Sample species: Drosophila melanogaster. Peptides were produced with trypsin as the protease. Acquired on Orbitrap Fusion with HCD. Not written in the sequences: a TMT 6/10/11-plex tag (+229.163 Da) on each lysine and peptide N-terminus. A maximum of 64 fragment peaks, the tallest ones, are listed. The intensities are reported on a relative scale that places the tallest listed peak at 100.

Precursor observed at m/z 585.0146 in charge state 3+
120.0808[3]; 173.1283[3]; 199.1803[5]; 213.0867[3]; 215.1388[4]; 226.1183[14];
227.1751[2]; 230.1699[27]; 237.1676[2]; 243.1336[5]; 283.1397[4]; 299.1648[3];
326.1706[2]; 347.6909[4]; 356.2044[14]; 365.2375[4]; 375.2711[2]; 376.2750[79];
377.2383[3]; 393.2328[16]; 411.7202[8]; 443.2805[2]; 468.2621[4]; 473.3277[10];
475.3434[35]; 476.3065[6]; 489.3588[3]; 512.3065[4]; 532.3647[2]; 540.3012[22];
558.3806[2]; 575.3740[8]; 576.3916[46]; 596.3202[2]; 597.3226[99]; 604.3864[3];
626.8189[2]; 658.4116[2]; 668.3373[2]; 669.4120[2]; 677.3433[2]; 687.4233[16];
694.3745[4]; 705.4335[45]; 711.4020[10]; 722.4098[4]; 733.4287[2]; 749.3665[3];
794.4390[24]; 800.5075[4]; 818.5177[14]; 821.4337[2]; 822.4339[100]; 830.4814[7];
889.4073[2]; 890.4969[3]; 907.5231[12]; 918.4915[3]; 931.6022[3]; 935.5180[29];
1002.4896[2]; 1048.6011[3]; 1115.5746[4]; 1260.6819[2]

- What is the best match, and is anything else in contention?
  YFGPQLLETVK
Confidence: confident

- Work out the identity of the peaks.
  {"120.0808": "imm(F)", "199.1803": "internal LL-28", "215.1388": "internal LE-28", "226.1183": "internal PQ", "227.1751": "internal LL", "230.1699": "tag ion", "243.1336": "internal LE", "283.1397": "internal GPQ", "365.2375": "a1", "376.2750": "y1", "393.2328": "b1", "475.3434": "y2", "512.3065": "a2", "540.3012": "b2", "558.3806": "y3-18", "576.3916": "y3", "597.3226": "b3", "687.4233": "y4-18", "694.3745": "b4", "705.4335": "y4", "794.4390": "a5", "800.5075": "y5-18", "818.5177": "y5", "822.4339": "b5", "907.5231": "a6", "918.4915": "b6-17", "931.6022": "y6", "935.5180": "b6", "1048.6011": "b7", "1260.6819": "b9-18"}

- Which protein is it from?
  DNA-directed RNA polymerase II subunit RPB7 (Polr2G, Q9VFB5), residues 17 to 27.